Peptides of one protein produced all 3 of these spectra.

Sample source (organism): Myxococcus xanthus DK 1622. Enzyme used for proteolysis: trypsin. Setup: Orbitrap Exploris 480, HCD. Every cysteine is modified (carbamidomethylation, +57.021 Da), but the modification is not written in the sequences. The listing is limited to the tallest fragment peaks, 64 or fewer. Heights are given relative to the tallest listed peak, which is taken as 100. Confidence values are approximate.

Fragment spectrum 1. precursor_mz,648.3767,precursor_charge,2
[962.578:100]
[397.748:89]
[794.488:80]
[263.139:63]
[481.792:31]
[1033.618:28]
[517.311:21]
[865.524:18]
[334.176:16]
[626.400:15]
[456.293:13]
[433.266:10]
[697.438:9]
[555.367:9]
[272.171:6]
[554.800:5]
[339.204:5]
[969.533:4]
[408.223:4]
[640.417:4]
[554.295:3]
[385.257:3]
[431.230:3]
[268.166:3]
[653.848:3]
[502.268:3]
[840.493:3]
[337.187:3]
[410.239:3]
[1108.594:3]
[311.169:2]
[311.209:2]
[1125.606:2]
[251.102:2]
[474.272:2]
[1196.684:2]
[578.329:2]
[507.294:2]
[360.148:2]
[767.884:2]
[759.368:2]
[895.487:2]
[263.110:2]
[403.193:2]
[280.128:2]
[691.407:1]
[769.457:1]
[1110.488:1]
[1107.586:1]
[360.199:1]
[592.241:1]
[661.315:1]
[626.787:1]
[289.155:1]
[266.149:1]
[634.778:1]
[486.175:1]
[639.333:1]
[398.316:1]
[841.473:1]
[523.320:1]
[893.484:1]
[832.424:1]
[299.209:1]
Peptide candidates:
  VYAPAPAAVALPR [99%]
Ions assigned: 263.14 = b2+, 266.15 = internal PAP, 272.17 = y2+, 311.17 = internal APAA, 334.18 = b3+, 337.19 = internal APAP, 339.20 = internal PAAV, 385.26 = y3+, 397.75 = y8++, 408.22 = internal PAPAA, 410.24 = internal PAAVA, 431.23 = b4+, 433.27 = y9++, 456.29 = y4+, 474.27 = a5+, 481.79 = y10++, 502.27 = b5+, 507.29 = internal PAPAAV, 517.31 = y11++, 523.32 = internal PAAVAL, 555.37 = y5+, 626.40 = y6+, 697.44 = y7+, 794.49 = y8+, 865.52 = y9+, 893.48 = b10-H2O+, 962.58 = y10+, 1033.62 = y11+, 1196.68 = y12+

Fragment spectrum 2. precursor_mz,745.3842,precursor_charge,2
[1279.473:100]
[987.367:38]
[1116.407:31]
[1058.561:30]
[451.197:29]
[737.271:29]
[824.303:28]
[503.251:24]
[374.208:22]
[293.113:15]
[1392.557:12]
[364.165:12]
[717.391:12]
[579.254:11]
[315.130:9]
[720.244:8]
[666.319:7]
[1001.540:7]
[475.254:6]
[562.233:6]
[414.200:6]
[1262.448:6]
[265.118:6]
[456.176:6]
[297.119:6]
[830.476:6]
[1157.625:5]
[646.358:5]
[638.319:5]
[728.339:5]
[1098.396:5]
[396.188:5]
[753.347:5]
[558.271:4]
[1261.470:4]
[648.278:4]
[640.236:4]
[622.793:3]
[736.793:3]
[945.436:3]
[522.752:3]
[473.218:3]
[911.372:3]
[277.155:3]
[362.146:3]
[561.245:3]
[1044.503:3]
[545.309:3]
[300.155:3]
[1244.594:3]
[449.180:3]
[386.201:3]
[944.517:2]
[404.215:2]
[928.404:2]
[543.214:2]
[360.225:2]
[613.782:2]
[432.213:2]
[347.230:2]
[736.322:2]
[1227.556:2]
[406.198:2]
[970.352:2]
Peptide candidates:
  GSSTVGGNIATNAGGVK [99%]
Ions assigned: 315.13 = b4-H2O+, 360.23 = y4+, 404.22 = a5+, 414.20 = b5-H2O+, 432.21 = b5+, 545.31 = y6+, 646.36 = y7+, 717.39 = y8+, 830.48 = y9+, 944.52 = y10+, 1001.54 = y11+, 1058.56 = y12+, 1157.63 = y13+, 1227.56 = b15-NH3+, 1244.59 = b15+
Likely also present: PIYEYSCQSCGK (2+, m/z 746.32): 364.17 = y3+, 374.21 = b3+, 451.20 = y4+, 503.25 = b4+, 579.25 = y5+, 666.32 = b5+, 753.35 = b6+

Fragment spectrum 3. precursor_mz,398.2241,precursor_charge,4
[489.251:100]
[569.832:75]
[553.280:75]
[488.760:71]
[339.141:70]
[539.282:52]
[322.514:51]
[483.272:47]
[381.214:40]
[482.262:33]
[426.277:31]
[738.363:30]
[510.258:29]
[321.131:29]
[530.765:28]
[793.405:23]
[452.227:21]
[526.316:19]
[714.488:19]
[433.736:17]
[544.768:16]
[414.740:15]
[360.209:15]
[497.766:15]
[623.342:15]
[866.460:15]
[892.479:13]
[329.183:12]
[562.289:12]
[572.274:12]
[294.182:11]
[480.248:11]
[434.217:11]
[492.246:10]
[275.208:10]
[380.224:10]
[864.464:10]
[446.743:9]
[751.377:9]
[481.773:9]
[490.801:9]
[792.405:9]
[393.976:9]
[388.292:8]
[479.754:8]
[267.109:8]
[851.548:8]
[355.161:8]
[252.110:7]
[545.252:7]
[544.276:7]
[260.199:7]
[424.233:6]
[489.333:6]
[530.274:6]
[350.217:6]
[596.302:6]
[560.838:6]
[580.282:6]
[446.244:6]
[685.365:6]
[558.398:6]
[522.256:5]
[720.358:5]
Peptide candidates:
  HGGSISAEHGVGLLKK [99%]
Ions assigned: 252.11 = b3+, 275.21 = y2+, 321.13 = b4-H2O+, 339.14 = b4+, 380.22 = y11+++, 388.29 = y3+, 424.23 = a5+, 426.28 = y8++, 434.22 = b5-H2O+, 452.23 = b5+, 490.80 = y9++, 526.32 = y10++, 545.25 = b12++, 558.40 = y5+, 569.83 = y11++, 714.49 = y7+, 851.55 = y8+
Likely also present: AEQKDLESFK (3+, m/z 398.87): 294.18 = y2+, 381.21 = y3+, 510.26 = y4+, 623.34 = y5+, 738.36 = y6+, 866.46 = y7+

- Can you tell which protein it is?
  Oxidoreductase, FAD-binding (MXAN_6357, Q1CYP2).

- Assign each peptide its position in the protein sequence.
  VYAPAPAAVALPR (40-52), GSSTVGGNIATNAGGVK (141-157), HGGSISAEHGVGLLKK (417-432).

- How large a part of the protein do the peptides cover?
  That is 46 of 468 residues, so 10%.